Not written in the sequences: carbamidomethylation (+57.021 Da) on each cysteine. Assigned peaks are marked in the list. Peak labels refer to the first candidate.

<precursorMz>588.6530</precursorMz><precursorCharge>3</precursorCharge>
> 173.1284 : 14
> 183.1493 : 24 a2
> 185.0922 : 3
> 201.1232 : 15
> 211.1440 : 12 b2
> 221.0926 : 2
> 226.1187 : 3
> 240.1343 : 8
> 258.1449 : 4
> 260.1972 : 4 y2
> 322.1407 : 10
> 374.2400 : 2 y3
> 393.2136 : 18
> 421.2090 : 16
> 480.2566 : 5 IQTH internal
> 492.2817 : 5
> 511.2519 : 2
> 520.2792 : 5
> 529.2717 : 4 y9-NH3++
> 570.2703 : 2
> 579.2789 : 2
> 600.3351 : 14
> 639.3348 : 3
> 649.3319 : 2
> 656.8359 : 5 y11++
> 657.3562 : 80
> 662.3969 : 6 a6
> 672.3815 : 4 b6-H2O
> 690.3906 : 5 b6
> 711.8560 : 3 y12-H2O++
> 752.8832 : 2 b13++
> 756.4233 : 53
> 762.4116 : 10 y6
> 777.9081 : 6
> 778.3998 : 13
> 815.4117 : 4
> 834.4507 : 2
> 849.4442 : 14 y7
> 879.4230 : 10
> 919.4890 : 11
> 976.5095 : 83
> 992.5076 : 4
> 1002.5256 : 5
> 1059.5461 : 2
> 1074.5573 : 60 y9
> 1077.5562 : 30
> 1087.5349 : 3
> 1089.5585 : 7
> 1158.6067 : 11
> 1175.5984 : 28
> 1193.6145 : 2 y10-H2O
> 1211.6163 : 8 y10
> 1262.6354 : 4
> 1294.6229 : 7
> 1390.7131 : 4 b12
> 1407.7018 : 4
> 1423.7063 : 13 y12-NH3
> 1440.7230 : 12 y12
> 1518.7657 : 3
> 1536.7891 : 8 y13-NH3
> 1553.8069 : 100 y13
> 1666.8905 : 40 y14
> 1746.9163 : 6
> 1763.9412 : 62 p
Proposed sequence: PIIQTHPQSPYQNLK [confident, 99%]
Mods: none; Elemental formula: C80H126N22O23; Calculated monoisotopic mass: 1762.9366 Da; Measured neutral mass: 1762.937 Da; Order not shown by the fragments: P7-Q8, P10-Q12, L14-K15

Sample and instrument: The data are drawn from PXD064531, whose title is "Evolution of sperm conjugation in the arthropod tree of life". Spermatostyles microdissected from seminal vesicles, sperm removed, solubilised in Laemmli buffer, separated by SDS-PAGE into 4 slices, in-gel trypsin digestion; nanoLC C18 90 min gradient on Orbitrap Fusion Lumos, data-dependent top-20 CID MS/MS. The sample: organism: Cuerna striata; material: spermatostyles (pooled from several males); extract: SDS-PAGE gel slice, in-gel tryptic digest; fraction: gel slice 3. Cleavage enzyme: trypsin. Acquisition instrument: Orbitrap Fusion Lumos.